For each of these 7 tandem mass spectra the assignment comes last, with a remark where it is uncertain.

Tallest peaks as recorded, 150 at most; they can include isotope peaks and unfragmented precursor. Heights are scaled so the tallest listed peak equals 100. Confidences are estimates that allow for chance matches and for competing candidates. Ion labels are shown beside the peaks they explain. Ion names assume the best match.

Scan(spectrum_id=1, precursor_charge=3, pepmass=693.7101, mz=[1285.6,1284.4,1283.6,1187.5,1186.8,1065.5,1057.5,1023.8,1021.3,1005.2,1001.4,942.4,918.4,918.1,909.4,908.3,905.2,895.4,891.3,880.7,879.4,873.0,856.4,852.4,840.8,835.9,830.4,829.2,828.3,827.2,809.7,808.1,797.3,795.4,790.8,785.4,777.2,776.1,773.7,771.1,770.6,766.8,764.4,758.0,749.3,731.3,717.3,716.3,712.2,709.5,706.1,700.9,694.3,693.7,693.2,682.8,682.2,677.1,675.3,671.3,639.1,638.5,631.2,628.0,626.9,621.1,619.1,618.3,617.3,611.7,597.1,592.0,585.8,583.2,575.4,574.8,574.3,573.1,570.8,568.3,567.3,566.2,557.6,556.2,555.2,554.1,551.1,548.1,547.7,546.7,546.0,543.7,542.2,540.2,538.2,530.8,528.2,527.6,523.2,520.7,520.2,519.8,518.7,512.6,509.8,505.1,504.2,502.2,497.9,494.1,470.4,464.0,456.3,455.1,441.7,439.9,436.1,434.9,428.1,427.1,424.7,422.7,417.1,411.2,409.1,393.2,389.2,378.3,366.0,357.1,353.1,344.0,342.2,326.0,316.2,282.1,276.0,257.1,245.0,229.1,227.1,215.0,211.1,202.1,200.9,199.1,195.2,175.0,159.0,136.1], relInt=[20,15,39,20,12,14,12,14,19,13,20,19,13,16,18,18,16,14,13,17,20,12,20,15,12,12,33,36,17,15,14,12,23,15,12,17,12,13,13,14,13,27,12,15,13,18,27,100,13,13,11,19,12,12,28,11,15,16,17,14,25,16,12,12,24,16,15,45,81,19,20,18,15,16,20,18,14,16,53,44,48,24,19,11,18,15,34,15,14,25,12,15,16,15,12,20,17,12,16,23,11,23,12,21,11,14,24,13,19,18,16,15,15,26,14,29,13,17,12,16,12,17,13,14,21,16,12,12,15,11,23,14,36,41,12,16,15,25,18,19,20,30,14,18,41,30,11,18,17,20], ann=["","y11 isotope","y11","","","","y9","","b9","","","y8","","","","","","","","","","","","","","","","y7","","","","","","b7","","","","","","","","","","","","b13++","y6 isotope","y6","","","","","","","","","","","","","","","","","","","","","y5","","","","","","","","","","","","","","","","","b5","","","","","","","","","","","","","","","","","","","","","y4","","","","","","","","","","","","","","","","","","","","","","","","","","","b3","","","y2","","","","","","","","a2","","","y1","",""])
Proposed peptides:
1. DLPDLLQPEDLLVLNNTR isolated at M+1 (0.99)

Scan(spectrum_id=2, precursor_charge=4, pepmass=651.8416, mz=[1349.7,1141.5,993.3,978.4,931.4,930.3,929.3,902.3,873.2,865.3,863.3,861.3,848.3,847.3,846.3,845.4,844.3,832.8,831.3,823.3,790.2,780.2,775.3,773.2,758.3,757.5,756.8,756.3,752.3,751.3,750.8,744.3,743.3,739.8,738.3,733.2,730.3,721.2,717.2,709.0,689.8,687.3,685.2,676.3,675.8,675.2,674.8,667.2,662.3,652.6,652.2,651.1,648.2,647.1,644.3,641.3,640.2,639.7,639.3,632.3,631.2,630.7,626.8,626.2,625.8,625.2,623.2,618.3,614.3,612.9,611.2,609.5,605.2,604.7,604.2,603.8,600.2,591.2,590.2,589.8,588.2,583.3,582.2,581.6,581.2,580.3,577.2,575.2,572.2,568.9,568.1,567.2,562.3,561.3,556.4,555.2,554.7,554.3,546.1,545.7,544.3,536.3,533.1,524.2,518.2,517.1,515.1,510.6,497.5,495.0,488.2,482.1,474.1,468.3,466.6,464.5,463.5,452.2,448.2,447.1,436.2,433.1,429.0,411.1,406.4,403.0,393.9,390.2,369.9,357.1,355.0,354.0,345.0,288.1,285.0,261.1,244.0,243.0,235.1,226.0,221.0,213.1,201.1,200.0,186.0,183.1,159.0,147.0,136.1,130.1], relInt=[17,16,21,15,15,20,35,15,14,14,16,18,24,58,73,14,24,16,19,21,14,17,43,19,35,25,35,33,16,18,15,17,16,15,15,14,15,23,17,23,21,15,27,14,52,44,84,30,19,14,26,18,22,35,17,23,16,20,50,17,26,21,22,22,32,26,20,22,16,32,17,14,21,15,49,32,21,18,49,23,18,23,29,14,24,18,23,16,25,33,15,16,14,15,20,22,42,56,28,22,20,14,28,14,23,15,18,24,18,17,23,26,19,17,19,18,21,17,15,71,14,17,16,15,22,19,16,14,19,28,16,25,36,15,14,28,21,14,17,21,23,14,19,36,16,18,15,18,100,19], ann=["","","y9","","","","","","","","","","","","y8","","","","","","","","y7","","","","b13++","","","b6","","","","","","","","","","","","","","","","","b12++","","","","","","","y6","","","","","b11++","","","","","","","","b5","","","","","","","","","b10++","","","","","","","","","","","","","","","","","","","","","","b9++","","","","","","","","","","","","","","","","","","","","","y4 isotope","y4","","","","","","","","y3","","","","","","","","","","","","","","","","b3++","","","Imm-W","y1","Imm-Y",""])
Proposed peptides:
1. RLKPQQIENVAAYVM[Oxidation]AQAEGGWK isolated at M+1 (0.98)

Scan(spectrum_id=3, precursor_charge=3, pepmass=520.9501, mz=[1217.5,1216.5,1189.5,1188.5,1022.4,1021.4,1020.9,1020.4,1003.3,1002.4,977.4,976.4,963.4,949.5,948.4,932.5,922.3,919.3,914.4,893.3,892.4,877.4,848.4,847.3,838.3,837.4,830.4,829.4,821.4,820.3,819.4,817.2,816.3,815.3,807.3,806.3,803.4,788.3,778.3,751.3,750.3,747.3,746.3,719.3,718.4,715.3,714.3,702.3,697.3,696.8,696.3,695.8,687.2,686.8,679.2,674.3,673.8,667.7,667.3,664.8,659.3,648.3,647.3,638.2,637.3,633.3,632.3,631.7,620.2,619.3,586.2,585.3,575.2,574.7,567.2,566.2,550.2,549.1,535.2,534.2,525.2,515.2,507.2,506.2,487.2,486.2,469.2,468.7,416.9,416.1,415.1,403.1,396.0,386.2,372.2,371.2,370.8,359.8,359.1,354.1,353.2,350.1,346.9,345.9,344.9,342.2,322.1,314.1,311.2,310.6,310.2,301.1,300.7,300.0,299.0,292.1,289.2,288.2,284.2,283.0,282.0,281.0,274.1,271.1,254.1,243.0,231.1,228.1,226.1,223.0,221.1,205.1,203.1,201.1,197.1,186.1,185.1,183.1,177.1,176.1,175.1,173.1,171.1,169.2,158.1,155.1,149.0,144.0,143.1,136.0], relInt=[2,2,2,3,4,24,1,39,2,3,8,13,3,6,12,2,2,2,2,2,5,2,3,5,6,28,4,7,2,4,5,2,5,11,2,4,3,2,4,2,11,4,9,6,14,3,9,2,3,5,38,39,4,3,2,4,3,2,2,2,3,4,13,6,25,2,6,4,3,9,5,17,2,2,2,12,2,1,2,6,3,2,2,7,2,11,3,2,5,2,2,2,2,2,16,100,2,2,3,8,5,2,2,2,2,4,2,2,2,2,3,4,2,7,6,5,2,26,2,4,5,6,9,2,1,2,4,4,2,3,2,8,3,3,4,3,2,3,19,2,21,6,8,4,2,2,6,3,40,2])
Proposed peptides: not identified

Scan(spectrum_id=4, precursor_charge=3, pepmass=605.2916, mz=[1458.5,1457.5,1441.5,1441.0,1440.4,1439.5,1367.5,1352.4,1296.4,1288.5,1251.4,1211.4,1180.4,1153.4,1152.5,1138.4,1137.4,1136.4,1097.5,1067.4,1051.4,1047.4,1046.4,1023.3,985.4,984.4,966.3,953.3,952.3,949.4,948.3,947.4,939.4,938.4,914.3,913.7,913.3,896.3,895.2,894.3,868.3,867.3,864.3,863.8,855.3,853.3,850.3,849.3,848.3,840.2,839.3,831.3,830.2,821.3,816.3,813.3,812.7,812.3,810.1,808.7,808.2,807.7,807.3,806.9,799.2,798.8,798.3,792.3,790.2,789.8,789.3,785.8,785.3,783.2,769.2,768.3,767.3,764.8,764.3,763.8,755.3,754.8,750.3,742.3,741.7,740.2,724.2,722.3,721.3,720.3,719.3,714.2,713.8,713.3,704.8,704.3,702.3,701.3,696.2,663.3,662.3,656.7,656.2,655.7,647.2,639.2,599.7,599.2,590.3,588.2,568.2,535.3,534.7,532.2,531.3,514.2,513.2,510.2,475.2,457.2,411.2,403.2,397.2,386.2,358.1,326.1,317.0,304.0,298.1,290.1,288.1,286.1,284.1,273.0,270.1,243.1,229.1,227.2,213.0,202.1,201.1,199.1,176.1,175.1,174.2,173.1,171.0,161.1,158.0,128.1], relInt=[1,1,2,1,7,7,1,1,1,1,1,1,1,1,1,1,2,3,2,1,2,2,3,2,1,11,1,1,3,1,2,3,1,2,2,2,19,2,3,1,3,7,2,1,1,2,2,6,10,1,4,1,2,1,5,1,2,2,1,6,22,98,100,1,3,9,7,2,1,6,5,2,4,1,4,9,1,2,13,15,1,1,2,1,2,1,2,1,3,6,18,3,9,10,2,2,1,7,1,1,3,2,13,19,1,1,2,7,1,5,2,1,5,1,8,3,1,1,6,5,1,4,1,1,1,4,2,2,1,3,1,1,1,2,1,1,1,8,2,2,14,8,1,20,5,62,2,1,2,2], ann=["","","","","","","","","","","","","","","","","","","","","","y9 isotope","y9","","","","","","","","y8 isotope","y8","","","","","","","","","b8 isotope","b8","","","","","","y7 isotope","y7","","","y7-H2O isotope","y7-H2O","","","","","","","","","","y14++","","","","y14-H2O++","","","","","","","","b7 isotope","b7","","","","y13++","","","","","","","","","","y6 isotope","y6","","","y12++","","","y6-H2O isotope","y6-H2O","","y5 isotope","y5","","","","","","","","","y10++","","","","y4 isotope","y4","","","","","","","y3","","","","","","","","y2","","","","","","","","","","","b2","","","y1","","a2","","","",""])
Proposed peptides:
1. SLSTDLEVVEGMQIDR and a sodium ion in place of a proton (+21.982 Da), position not fixed by the fragments (0.90)

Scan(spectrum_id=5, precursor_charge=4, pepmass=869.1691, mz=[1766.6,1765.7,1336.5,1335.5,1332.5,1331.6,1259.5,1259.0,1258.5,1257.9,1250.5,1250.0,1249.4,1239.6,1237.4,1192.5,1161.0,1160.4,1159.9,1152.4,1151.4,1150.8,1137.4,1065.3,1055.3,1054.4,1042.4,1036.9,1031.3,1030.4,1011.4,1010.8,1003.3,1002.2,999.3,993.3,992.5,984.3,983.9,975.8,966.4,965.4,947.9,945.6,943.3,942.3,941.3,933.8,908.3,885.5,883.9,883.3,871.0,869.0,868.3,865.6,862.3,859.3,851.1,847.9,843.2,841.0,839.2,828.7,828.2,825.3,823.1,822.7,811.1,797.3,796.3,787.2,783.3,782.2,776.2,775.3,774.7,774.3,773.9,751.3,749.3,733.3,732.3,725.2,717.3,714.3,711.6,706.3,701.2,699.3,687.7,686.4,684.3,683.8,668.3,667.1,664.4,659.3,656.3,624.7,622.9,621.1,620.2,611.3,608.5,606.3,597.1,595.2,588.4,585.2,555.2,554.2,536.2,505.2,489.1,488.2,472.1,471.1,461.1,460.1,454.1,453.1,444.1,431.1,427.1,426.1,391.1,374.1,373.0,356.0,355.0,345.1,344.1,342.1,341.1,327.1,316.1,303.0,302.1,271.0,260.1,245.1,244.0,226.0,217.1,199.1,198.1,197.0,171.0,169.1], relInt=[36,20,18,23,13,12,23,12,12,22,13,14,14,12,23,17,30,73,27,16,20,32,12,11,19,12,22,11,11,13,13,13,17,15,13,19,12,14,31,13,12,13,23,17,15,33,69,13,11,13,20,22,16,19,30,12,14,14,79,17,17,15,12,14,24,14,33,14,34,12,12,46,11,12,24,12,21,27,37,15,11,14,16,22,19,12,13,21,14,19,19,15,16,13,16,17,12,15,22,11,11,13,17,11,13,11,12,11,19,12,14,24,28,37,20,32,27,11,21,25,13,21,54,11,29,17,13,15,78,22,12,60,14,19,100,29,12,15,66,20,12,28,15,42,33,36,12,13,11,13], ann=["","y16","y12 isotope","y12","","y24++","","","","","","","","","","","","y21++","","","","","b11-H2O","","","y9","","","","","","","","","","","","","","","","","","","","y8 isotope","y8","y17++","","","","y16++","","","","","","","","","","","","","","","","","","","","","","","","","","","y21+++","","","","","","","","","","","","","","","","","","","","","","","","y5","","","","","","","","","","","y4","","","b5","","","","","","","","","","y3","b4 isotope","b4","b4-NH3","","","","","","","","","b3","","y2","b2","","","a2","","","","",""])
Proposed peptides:
1. N[Deamidated]EGAVPQDFPVPFAHTPSFVGSHITGYDNMLK (0.75)

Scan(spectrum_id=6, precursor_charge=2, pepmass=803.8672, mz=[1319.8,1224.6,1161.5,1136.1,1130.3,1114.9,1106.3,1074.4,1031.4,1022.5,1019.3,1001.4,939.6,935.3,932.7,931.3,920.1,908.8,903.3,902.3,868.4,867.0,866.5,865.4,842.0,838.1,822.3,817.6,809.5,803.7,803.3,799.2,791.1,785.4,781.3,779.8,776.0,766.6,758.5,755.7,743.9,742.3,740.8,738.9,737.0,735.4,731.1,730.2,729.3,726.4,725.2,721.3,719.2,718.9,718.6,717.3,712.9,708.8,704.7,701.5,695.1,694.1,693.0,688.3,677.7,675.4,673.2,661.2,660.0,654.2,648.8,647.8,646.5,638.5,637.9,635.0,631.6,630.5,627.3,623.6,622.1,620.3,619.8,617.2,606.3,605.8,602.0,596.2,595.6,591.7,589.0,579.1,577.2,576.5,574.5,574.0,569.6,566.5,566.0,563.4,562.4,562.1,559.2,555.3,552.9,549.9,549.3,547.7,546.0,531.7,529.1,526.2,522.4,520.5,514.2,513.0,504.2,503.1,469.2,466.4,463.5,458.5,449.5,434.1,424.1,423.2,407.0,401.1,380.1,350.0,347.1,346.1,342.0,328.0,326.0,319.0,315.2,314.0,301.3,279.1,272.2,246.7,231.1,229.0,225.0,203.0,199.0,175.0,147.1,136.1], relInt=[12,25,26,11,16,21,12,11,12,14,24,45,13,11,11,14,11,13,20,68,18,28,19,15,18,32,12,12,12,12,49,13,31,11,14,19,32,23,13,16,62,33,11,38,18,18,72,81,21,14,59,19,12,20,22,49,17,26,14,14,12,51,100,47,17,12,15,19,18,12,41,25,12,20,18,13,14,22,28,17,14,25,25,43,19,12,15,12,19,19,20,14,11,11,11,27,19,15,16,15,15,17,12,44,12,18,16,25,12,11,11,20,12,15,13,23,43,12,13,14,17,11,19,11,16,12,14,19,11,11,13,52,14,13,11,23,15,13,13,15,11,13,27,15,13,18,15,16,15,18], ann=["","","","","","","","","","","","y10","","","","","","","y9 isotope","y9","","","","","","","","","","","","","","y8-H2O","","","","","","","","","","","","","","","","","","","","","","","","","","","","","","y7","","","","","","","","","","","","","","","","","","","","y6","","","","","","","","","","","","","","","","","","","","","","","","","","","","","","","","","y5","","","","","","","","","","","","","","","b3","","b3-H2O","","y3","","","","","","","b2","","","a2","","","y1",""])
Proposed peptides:
1. TEDMEVVN[Deamidated]AIGQGDK (0.98)

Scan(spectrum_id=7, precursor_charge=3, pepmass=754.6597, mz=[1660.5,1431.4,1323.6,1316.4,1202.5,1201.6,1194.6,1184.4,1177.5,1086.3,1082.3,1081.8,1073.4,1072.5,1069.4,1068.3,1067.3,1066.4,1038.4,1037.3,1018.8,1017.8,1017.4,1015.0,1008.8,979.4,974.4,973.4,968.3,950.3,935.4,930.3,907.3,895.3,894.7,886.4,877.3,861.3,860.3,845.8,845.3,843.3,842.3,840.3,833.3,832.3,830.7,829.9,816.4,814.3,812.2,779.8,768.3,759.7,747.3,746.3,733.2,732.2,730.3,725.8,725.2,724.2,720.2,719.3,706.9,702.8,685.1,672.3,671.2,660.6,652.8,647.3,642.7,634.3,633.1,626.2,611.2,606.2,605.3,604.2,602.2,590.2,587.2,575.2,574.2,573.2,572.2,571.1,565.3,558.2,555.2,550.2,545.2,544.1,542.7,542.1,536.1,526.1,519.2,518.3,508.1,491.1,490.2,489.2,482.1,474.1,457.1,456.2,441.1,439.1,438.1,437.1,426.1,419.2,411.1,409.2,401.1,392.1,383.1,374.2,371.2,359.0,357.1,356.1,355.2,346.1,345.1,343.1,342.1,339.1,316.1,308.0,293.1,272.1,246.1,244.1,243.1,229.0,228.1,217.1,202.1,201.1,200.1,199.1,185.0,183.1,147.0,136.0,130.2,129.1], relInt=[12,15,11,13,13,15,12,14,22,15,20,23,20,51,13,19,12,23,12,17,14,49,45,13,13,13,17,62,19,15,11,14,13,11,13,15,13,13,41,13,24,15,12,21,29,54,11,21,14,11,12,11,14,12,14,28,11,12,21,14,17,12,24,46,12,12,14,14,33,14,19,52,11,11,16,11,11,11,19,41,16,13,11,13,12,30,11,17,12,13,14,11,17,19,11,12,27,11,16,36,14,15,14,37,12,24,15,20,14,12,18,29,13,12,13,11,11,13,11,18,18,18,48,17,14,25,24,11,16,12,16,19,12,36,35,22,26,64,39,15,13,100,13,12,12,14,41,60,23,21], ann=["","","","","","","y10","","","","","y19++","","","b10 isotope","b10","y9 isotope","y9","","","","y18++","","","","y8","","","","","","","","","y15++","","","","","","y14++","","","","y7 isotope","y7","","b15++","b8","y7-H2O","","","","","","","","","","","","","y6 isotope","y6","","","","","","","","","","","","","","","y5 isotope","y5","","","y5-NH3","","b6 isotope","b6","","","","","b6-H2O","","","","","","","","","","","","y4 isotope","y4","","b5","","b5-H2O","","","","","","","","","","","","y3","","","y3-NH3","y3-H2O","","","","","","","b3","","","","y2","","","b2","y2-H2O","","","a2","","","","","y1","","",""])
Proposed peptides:
1. VESGTVDQDDQSFLDDDQVK and a sodium ion in place of a proton (+21.982 Da), position not fixed by the fragments (0.90)

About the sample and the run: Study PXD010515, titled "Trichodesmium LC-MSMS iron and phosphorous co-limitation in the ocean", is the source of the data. The sample analysed here came from Trichodesmium erythraeum IMS101. Sample details: strain: IMS101. For digestion, trypsin was used. MS/MS acquired on Orbitrap Fusion. Fragment m/z values are accurate only to about 0.5.